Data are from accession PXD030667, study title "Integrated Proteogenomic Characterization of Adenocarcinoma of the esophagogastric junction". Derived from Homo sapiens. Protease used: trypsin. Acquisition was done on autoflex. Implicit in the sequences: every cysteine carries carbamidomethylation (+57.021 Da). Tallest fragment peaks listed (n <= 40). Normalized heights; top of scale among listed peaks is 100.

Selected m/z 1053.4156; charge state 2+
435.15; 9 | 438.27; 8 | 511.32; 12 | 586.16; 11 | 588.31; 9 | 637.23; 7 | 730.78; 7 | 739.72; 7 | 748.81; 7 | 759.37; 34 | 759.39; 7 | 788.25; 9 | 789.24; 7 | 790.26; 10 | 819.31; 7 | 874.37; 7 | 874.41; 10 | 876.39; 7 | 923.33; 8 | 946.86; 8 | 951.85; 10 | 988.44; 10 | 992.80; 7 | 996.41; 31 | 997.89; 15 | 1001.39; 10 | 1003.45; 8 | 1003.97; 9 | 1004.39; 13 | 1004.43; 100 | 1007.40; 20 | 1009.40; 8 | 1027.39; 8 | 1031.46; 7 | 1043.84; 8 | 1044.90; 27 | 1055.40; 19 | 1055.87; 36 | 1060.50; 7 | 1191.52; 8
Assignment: DKS[Phospho]FDDEESVDGNRPSSAA
Probability correct: 90%
PTMs: phosphorylation on S3
Elemental formula: C81H125N24O40P
Theoretical neutral mass: 2104.8223 Da
Error: -2.7 ppm
Bond coverage: 5 of 18
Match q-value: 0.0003
Organism: Homo sapiens
Peptide ends: one end was not made by the enzyme
Order not fixed by the main ion series: D1-D6, S9-V10, G12-N13, R14-A19
Ions assigned: 588.31 -> y(6); 759.37 -> y(8); 874.41 -> y(9); 1060.50 -> y(11); 788.25 -> b(6); 923.33 -> y(17)-NH3++; 819.31 -> b(7)-H3PO4; 1004.43 -> p-H3PO4++; 1044.90 -> p-NH3++